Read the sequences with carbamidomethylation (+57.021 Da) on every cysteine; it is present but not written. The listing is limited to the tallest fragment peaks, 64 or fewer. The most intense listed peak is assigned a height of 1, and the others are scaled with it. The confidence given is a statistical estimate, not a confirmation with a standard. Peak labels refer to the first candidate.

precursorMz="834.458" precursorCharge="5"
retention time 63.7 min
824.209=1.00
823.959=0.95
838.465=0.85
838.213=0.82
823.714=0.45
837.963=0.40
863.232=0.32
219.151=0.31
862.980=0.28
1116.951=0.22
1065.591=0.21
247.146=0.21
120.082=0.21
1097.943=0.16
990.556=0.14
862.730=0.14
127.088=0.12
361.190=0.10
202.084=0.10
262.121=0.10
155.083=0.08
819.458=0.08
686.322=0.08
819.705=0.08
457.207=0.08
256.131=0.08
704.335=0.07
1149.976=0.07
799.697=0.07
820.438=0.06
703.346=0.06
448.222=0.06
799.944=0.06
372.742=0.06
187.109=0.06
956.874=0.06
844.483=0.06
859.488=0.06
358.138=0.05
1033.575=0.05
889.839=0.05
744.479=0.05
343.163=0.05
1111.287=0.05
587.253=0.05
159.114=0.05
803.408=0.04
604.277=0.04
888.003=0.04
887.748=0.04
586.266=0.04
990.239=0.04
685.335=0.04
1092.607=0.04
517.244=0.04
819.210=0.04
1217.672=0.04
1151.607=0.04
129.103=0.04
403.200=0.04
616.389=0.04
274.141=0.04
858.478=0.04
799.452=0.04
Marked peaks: 744.48: y6, 372.74: y6^2, 990.56: y8 +MD, 1217.67: y11 +GGL, 889.84: y24^3, 1065.59: y29^3, 1097.94: y30^3 +P, 1116.95: y31^3 +G, 1149.98: y32^3 +V, 247.15: b2 +VF, 361.19: b3 +N, 448.22: b4 +S, 129.10: y1-H2O, 517.24: b5-H2O, 604.28: b6-H2O, 703.35: b7-H2O, 704.34: b7-NH3, 219.15: a2, 256.13: internal-SSV-H2O, 262.12: internal-FGG, 274.14: internal-SSV, 120.08: Imm-F
Possible sequences:
#1 VFNSSSVVGPPETSLHTVVQGRGELIIFGGLMDKKQNVK | high
PTMs: none
Elemental formula: C185H303N51O56S
Calculated monoisotopic mass: 4167.2150 Da
Intensity explained: 25%
Backbone bonds with an ion: 11 of 38
Taxon: Homo sapiens
Observed mass: 4167.254 Da
Residues the ladder does not order: V1-F2, S5-V7, P11-L15, H16-F28, G29-L31, M32-D33, K34-K39

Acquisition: The specimen is from Homo sapiens. Proteins were subjected to digestion with trypsin. Method used for fragmentation: HCD.